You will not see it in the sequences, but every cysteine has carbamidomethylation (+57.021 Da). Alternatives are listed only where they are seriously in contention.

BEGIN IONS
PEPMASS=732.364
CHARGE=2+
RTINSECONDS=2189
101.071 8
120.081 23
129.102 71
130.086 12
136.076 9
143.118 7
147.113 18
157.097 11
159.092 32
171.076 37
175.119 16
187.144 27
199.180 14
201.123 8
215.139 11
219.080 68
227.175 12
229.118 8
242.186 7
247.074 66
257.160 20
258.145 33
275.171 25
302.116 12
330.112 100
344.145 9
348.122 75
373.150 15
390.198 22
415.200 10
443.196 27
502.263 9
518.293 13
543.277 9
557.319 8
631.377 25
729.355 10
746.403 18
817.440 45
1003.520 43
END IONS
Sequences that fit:
1) DMTLWADLKDQK: very strong
Modifications: none
Formula: C64H102N16O21S
Monoisotopic mass: 1462.7126 Da
Bond coverage: 10 of 11
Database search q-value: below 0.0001
Species: Aliivibrio salmonicida
Measured neutral mass: 1462.713 Da
Residues whose order the peaks leave open: D1-M2
Explained peaks: 147.113 [y1] | 275.171 [y2] | 390.198 [y3] | 518.293 [y4] | 631.377 [y5] | 746.403 [y6] | 817.440 [y7] | 1003.520 [y8] | 502.263 [y8++] | 247.074 [b2] | 348.122 [b3] | 129.102 [y1-H2O] | 130.086 [y1-NH3] | 257.160 [y2-H2O] | 258.145 [y2-NH3] | 330.112 [b3-H2O] | 443.196 [b4-H2O] | 219.080 [a2] | 187.144 [int. TL-CO] | 201.123 [int. DL-CO] | 215.139 [int. TL] | 229.118 [int. DL] | 242.186 [int. LK] | 373.150 [int. WAD] | 101.071 [Q immonium] | 159.092 [W immonium]

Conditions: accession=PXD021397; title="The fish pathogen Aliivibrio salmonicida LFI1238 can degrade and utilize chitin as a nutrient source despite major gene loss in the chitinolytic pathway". The sample is from Aliivibrio salmonicida LFI1238. Experimental condition: strain: LFI1238; medium: minimal medium with 1% beta-chitin as sole carbon source; time: mid-exponential phase. Proteolysis was carried out with trypsin. Tandem mass spectra were obtained on Q Exactive by means of HCD fragmentation.